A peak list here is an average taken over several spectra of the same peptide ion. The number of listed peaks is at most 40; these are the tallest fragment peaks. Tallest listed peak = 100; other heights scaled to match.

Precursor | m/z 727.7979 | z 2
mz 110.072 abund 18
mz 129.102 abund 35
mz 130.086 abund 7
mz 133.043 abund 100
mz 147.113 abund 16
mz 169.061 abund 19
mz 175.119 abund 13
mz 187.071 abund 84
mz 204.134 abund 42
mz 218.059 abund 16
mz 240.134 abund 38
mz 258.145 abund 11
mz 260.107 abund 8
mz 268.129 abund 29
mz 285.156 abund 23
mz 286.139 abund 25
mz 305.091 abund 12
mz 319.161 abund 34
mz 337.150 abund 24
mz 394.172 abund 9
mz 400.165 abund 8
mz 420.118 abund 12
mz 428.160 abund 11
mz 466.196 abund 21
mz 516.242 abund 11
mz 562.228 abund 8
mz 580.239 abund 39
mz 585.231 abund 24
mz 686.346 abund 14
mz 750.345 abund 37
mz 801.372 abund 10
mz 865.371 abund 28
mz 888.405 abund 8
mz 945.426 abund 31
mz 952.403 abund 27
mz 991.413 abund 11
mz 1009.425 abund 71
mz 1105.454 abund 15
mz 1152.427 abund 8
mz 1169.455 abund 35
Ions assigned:
- y1, 147.11
- y2, 204.13
- y3, 319.16
- y4, 466.20
- y5, 580.24
- y7, 750.35
- y8, 865.37
- y9, 952.40
- y10, 1009.43
- y11, 1169.46
- y11++, 585.23
- b2, 187.07
- b3, 286.14
- y1-H2O, 129.10
- y1-NH3, 130.09
- y5-CH4SO, 516.24
- y7-CH4SO, 686.35
- y8-CH4SO, 801.37
- y9-CH4SO, 888.41
- y10-CH4SO, 945.43
- y10-H2O, 991.41
- y11-CH4SO, 1105.45
- y11-NH3, 1152.43
- b2-H2O, 169.06
- b3-H2O, 268.13
- b4-H2O, 428.16
- a3, 258.15
- internal C(cam)G, 218.06
- internal VC(cam), 260.11
- internal GLN, 285.16
- internal C(cam)GS, 305.09
- internal C(cam)GSD, 420.12
- imm C(cam), 133.04
Candidate sequences: {"EGVC(cam)GSDGLNM(ox)N(deam)GK": 0.99}
Calculated mass: 1453.5813 Da
Cleavages seen: 11 of 13
From protein: Succinate dehydrogenase iron-sulfur subunit (sdhB, P07014)
Position in protein: 57-70
Residues the ladder does not order: E1-G2, G8-L9

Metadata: The biological source of the sample is Escherichia coli. Dissociation method: HCD.